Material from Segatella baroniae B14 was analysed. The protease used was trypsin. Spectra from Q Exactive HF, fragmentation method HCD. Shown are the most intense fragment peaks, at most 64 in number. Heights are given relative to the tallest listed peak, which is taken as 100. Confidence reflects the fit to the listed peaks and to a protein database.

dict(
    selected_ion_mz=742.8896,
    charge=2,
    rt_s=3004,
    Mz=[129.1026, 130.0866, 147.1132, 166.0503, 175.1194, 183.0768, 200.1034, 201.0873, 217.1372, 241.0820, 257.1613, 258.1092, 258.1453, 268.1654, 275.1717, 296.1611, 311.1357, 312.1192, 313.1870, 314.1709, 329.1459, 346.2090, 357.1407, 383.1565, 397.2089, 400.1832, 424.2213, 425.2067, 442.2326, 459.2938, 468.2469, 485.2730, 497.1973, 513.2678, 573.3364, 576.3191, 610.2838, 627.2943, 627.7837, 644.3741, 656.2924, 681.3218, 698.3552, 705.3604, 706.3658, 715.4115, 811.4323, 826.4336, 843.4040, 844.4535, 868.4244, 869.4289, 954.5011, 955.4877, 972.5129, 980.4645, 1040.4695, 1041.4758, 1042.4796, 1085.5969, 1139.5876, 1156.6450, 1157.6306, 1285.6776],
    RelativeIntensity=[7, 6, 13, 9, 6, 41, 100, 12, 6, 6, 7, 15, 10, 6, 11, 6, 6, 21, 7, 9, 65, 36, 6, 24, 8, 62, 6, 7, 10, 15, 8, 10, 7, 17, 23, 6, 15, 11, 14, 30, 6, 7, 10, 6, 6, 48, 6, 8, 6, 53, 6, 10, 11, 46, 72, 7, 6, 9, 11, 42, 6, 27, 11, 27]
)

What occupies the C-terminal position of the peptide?
Lysine, i.e. K.

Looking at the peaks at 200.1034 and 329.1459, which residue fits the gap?
The gap amounts to 129.0425; the matching residue is glutamate (E) at residue mass 129.0426.

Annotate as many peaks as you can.
147.1132 [y1 +K] | 275.1717 [y2 +Q] | 346.2090 [y3 +A] | 459.2938 [y4 +I] | 573.3364 [y5 +N] | 644.3741 [y6 +A] | 715.4115 [y7 +A] | 844.4535 [y8 +E] | 972.5129 [y9 +Q] | 1085.5969 [y10 +I] | 1156.6450 [y11 +A] | 1285.6776 [y12 +E] | 200.1034 [b2 +AQ] | 329.1459 [b3 +E] | 400.1832 [b4 +A] | 513.2678 [b5 +I] | 129.1026 [y1-H2O] | 130.0866 [y1-NH3] | 257.1613 [y2-H2O] | 258.1453 [y2-NH3] | 954.5011 [y9-H2O] | 955.4877 [y9-NH3] | 183.0768 [b2-NH3] | 311.1357 [b3-H2O] | 312.1192 [b3-NH3] | 383.1565 [b4-NH3] | 485.2730 [a5] | 201.0873 [internal EA] | 258.1092 [internal QE] | 296.1611 [internal EAI-H2O] | 313.1870 [internal AIQ] | 314.1709 [internal EAI] | 442.2326 [internal QEAI]

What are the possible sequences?
AQEAIQEAANIAQK, 99%

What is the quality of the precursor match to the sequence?
The calculated m/z equals 742.8888; accordingly, the error equals +1.1 ppm.

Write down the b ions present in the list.
b2, b3, b4 and b5.